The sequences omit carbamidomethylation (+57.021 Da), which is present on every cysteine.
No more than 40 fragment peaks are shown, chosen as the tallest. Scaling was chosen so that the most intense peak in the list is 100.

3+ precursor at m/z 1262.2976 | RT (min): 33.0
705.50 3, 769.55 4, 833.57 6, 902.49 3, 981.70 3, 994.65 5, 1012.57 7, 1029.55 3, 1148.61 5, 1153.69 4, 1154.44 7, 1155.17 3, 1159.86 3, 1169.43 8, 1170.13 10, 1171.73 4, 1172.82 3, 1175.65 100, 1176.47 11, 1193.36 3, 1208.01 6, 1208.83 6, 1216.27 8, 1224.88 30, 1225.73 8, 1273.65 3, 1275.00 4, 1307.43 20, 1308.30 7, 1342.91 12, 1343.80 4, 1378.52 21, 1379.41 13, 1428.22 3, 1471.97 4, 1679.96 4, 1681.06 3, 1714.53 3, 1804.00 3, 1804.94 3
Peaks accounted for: 705.50 -> y(6), 833.57 -> y(7) +K, 1804.00 -> y(18), 981.70 -> y(20) 2+ +SA, 1307.43 -> y(27) 2+, 1342.91 -> y(28) 2+ +A, 1378.52 -> y(29) 2+ +A, 1175.65 -> y(37) 3+, 1029.55 -> b(10), 1171.73 -> b(12) +AA, 1169.43 -> y(37)-H2O 3+, 1153.69 -> b(12)-H2O, 1679.96 -> b(36)-H2O 2+, 1172.82 -> b(12) iso1
Best hit: IFPPETSASVAATPPPSTASAPAAVNSSASADKPLSNM[Oxidation]K isolated at M+1 - less likely; else IFPPETSASVAATPPPSTASAPAAVN[Deamidated]SSASADKPLSNM[Oxidation]K - less likely
Neutral mass: 3783.871 Da (M+1 peak)

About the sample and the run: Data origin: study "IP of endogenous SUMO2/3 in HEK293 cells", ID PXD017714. The sample comes from Homo sapiens. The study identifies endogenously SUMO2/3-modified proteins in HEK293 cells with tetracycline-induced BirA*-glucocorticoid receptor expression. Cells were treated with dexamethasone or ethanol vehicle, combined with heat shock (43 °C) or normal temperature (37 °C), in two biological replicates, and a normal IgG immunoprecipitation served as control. Peptides were generated by digestion with trypsin. Measured on LTQ Orbitrap Elite (CID). Fragment tolerance: 0.5 m/z.